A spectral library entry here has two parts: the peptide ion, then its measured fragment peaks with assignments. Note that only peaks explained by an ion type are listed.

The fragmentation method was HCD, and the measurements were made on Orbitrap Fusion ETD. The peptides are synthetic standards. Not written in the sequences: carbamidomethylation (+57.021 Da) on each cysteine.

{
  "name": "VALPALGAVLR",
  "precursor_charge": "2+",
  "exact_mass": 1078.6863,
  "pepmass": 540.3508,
  "peak_list": [[141.102, 46, "PA-CO internal"], [143.118, 65, "a2"], [169.097, 97, "PA internal"], [171.113, 291, "b2"], [175.118, 17, "y1"], [183.149, 15, "LP-CO internal"], [211.145, 16, "LP internal"], [282.180, 58, "ALP internal"], [284.196, 66, "b3"], [339.202, 13, "PALG internal"], [381.249, 11, "b4"], [387.271, 13, "y3"], [398.755, 737, "y8 2+"], [452.286, 20, "b5"], [455.297, 165, "y9 2+"], [458.307, 24, "y4"], [509.308, 12, "PALGAV internal"], [515.329, 216, "y5"], [565.367, 11, "b6"], [628.413, 215, "y6"], [699.451, 176, "y7"], [779.475, 13, "y8-NH3"], [796.503, 1000, "y8"], [909.585, 63, "y9"], [910.601, 16, "y9 isotope"], [980.624, 36, "y10"]]
}
Reliability: 99%

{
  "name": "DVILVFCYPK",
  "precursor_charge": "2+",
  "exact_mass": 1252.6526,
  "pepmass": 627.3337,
  "peak_list": [[120.081, 557, "imm(F)"], [129.102, 147, "y1-H2O"], [136.075, 132, "imm(Y)"], [147.112, 111, "y1"], [187.107, 659, "a2"], [199.180, 259, "IL-CO internal"], [215.102, 695, "b2"], [227.176, 206, "IL internal"], [244.166, 319, "y2"], [328.186, 608, "b3"], [407.173, 107, "VFC internal"], [407.230, 136, "y3"], [441.269, 238, "b4"], [567.257, 187, "y4"], [714.327, 746, "y5"], [715.320, 119, "y5 isotope"], [813.395, 1000, "y6"], [926.479, 931, "y7"], [1039.560, 226, "y8"]]
}
Reliability: 99%

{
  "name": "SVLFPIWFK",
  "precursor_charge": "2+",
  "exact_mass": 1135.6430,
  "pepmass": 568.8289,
  "peak_list": [[120.081, 189, "imm(F)"], [129.102, 93, "y1-H2O"], [147.113, 76, "y1"], [159.113, 1000, "a2"], [183.148, 41, "PI-CO internal"], [187.108, 575, "b2"], [211.143, 83, "PI internal"], [233.164, 240, "LF-CO internal"], [261.160, 112, "LF internal"], [294.181, 72, "y2"], [300.192, 331, "b3"], [345.701, 176, "y5 2+"], [397.225, 125, "PIW internal"], [480.257, 279, "y3"], [544.290, 118, "FPIW internal"], [690.396, 976, "y5"], [837.464, 530, "y6"], [950.547, 611, "y7"]]
}
Reliability: 99%